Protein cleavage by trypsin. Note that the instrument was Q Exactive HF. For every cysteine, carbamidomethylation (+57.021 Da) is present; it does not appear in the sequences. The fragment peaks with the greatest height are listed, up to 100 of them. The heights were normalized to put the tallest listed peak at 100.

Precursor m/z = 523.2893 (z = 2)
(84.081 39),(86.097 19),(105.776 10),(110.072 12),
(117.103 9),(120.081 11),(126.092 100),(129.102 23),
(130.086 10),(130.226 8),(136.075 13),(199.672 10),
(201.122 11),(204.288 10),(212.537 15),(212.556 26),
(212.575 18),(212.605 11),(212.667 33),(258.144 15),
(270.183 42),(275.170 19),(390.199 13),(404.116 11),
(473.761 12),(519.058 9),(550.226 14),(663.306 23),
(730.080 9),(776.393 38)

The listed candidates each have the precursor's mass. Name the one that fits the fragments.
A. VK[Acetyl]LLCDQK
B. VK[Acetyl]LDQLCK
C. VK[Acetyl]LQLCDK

A - VK[Acetyl]LLCDQK. b and y ions matched to peaks: 7 for A, 4 for B and 4 for C.

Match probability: 99%
Peak assignments: {"275.170": "y2", "390.199": "y3", "550.226": "y4", "663.306": "y5", "776.393": "y6", "473.761": "y7++", "270.183": "b2", "129.102": "y1-H2O", "130.086": "y1-NH3", "258.144": "y2-NH3", "84.081": "Imm-K-NH3", "86.097": "Imm-L/I", "126.092": "Imm-K(ac)-NH3"}